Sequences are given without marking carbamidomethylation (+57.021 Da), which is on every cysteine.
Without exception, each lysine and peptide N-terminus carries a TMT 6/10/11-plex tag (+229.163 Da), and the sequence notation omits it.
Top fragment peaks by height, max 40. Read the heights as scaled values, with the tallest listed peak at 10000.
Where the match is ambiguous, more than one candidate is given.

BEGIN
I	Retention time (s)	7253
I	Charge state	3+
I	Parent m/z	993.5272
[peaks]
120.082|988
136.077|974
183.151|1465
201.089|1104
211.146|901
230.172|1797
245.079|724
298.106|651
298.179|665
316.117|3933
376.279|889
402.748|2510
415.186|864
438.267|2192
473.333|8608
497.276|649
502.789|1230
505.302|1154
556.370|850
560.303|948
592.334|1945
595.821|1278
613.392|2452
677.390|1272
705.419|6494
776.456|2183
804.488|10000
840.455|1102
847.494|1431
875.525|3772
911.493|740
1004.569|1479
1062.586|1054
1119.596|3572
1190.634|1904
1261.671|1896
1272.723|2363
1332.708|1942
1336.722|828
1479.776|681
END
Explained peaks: 376.279: y_1+, 473.333: y_2+, 677.390: y_4+, 840.455: y_5+, 911.493: y_6+, 1336.722: y_10+, 505.302: b_2+, 592.334: b_3+, 705.419: b_4+, 804.488: b_5+, 875.525: b_6+, 1004.569: b_7+, 1119.596: b_8+, 1190.634: b_9+, 1261.671: b_10+, 1332.708: b_11+, 1479.776: b_12+, 556.370: y_3-CH4SO+, 613.392: y_4-CH4SO+, 776.456: y_5-CH4SO+, 847.494: y_6-CH4SO+, 1062.586: y_8-CH4SO+, 1272.723: y_10-CH4SO+, 183.151: internal-PL-CO, 201.089: internal-AE, 211.146: internal-PL, 245.079: internal-ED, 298.106: internal-AED-H2O, 298.179: internal-PLS, 316.117: internal-AED, 415.186: internal-VAED, 497.276: internal-PLSQA, 120.082: immonium F, 136.077: immonium Y, 230.172: tag ion
Interpretation: FQSLVAEDAAAFYPLSQAYGM[+15.9949]PK, 99%
Elemental formula: C132[13C]8H210N28[15N]2O39S
Monoisotopic mass: 2977.5301 Da
Error: +9.9 ppm
Intensity explained: 90%
Cleavages seen: 17 of 22
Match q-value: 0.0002
From protein: Formiminotransferase-cyclodeaminase (Dhaf_0556, B8FUX7)
Location: 71-93
Residues the ladder does not order: F1-Q2, P14-Q17, G20-M21

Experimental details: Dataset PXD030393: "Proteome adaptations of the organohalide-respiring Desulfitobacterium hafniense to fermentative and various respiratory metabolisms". The sample is from Desulfitobacterium hafniense DCB-2. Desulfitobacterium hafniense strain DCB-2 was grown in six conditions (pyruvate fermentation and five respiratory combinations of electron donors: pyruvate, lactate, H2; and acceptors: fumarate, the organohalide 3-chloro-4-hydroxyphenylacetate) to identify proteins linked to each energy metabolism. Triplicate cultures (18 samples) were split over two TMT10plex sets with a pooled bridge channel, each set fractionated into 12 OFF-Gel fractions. Conditions of this sample: strain: DCB-2; material: cells; extract: OFF-Gel peptide fraction; fraction: 02. The proteins underwent trypsin digestion. Spectra were recorded on Orbitrap Fusion Lumos using HCD fragmentation.